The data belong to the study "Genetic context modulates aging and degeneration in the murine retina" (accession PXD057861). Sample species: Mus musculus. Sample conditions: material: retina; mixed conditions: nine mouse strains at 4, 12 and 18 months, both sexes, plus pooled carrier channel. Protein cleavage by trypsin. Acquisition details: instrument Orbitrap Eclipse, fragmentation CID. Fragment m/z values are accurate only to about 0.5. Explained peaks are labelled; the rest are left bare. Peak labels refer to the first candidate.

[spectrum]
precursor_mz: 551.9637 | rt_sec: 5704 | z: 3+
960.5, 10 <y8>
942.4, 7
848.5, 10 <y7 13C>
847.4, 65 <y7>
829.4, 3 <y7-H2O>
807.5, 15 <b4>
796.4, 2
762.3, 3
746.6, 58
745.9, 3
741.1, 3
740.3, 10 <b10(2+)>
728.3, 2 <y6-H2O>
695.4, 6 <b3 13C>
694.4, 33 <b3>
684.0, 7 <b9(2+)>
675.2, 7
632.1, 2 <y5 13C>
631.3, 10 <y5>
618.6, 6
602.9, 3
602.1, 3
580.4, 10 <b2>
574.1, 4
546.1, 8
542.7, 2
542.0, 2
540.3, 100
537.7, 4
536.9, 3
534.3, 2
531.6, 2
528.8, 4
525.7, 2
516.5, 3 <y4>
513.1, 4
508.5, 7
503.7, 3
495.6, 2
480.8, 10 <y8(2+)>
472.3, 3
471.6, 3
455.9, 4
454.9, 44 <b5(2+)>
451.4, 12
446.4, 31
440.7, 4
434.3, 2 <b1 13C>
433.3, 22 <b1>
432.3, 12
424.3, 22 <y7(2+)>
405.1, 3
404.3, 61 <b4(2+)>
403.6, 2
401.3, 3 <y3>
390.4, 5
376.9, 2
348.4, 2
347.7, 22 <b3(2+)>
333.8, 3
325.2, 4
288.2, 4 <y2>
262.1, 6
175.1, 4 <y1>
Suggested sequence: [+304.2071]-QFNLTDDDLLR
Est. probability: 99%
Chemical formula: C66[13C]7H117N17[15N]2O24
Monoisotopic mass: 1652.8694 Da
Precursor mass error: -0.1 ppm
Intensity explained: 53%
Bond coverage: 10 of 10
Neutral mass: 1652.869 Da
Order not shown by the fragments: none